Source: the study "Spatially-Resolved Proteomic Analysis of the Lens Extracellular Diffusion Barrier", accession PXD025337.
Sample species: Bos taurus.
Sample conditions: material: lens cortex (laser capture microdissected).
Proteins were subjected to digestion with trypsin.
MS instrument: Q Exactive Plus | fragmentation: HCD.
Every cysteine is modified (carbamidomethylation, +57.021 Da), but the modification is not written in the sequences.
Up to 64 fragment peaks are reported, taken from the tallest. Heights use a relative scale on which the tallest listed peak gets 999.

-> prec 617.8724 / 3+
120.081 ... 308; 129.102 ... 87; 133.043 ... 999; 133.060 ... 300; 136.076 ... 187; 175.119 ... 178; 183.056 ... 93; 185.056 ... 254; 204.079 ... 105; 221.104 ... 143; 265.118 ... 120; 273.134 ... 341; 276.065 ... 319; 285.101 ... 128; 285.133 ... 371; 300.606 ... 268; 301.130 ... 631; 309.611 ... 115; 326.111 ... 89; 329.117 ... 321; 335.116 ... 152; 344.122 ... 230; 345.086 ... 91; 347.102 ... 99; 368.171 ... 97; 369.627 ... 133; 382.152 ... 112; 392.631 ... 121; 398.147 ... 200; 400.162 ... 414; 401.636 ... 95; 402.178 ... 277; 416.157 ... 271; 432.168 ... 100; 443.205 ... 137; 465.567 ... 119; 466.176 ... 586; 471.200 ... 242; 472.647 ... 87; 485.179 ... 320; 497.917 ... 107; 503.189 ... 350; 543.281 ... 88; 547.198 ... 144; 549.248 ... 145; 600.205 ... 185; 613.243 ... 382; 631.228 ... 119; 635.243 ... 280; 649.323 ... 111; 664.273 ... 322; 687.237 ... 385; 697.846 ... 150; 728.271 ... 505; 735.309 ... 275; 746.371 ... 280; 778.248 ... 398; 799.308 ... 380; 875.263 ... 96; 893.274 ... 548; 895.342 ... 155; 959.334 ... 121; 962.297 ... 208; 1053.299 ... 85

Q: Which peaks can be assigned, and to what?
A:
m/z 120.081: imm(F)
m/z 133.043: imm(C(cam))
m/z 136.076: imm(Y)
m/z 265.118: y2-CH4SO
m/z 273.134: a2
m/z 276.065: internal-DC
m/z 285.101: internal-HM[Oxidation]
m/z 285.133: internal-FH
m/z 300.606: b5-H2O++
m/z 301.130: b2
m/z 309.611: b5++
m/z 329.117: y2
m/z 347.102: internal-DCA
m/z 398.147: b3-H2O
m/z 400.162: y6++
m/z 402.178: y3-CH4SO
m/z 416.157: b3
m/z 432.168: internal-FHM[Oxidation]
m/z 466.176: y3
m/z 471.200: internal-ADFH
m/z 485.179: b4-H2O
m/z 503.189: b4
m/z 547.198: internal-DFHM[Oxidation]
m/z 549.248: y4-CH4SO
m/z 600.205: b5-H2O
m/z 613.243: y4
m/z 664.273: y5-CH4SO
m/z 728.271: y5
m/z 735.309: y6-CH4SO
m/z 778.248: b6
m/z 799.308: y6
m/z 875.263: b7-H2O
m/z 893.274: b7
m/z 895.342: y7-CH4SO
m/z 959.334: y7
m/z 1053.299: b8

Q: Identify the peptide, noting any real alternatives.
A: HYDSDCDCADFHM[Oxidation]Y
Estimated probability: 99%

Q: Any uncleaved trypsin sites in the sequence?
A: Zero missed sites.